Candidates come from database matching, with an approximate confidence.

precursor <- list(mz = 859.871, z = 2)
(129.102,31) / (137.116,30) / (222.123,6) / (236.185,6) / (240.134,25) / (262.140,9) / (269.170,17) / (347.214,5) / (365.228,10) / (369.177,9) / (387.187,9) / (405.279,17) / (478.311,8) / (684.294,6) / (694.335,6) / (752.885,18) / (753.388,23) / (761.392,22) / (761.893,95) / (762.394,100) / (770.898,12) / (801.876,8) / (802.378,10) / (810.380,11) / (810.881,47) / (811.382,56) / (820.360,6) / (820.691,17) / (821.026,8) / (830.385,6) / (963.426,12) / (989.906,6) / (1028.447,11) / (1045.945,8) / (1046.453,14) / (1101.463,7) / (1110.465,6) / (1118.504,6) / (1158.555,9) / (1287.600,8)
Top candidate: no confident match

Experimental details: Organism(s): Homo sapiens. Mass spectrometer used: Orbitrap Fusion.